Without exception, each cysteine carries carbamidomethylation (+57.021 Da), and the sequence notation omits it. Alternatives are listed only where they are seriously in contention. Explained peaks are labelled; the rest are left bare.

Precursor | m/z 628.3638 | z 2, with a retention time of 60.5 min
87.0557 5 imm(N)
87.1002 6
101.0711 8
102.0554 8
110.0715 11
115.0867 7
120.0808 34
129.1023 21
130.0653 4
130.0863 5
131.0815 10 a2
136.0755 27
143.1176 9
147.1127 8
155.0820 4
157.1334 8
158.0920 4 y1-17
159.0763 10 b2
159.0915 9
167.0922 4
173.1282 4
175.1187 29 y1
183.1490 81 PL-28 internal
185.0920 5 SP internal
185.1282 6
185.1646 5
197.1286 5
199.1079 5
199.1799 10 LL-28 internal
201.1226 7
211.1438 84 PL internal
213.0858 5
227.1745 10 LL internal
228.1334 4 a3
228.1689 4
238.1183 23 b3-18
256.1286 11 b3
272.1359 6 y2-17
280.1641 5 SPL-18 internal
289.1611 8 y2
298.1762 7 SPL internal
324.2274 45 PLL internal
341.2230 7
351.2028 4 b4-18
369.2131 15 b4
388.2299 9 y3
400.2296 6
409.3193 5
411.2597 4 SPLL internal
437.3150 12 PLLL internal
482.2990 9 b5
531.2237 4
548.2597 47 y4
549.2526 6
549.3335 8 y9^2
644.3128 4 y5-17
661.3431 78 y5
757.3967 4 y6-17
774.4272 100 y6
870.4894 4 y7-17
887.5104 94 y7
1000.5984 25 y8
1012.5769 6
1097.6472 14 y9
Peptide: ASPLLLLCVNR
Confidence in the match: high, 99%
Modified residues: only the fixed ones
Molecular formula: C55H98N16O15S
Precursor mass error: +1.0 ppm
Bond coverage: 9 of 10
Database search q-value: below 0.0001
Precursor neutral mass: 1254.713 Da

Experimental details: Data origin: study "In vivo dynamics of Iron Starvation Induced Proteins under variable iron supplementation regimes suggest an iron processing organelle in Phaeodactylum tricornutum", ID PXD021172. The sample was prepared from Phaeodactylum tricornutum. Sample conditions: material: cells. Protease for the digest: trypsin. Acquisition was done on Q Exactive Plus.